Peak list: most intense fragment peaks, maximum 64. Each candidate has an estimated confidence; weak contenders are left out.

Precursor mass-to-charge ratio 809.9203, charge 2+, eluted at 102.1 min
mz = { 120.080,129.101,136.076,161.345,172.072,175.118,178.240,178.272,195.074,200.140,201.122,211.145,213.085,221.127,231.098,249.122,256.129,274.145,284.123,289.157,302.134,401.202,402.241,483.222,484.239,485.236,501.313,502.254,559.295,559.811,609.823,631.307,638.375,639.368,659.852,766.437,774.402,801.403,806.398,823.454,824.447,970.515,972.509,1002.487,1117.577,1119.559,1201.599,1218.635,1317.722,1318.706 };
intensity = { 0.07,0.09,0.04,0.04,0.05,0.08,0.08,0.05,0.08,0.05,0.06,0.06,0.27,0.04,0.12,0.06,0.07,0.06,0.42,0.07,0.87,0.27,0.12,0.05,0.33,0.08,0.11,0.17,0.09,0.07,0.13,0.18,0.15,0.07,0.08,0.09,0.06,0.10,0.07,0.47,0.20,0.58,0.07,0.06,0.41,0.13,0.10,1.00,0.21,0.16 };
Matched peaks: 175.118 (y1) | 289.157 (y2) | 402.241 (y3) | 501.313 (y4) | 638.375 (y5) | 766.437 (y6) | 823.454 (y7) | 970.515 (y8) | 1117.577 (y9) | 559.295 (y9++) | 1218.635 (y10) | 609.823 (y10++) | 1317.722 (y11) | 231.098 (b2) | 302.134 (b3) | 401.202 (b4) | 502.254 (b5) | 1201.599 (y10-NH3) | 213.085 (b2-H2O) | 284.123 (b3-H2O) | 484.239 (b5-H2O) | 631.307 (b6-H2O) | 274.145 (a3) | 801.403 (p-NH3++) | 201.122 (VT internal) | 221.127 (TF-CO internal) | 249.122 (TF internal) | 120.080 (immonium F)
Shortlist:
1) [Acetyl]-STAVTFFGQHVLNR - 0.99
Elemental formula: C73H111N21O21
Calculated monoisotopic mass: 1617.8263 Da
Mass error: -0.2 ppm
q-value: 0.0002
Measured neutral mass: 1617.826 Da
Residues the ladder does not order: S1-T2

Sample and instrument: Sample details: organism: Saccharomyces cerevisiae. Peptides were produced with trypsin as the protease. Fragmented by HCD.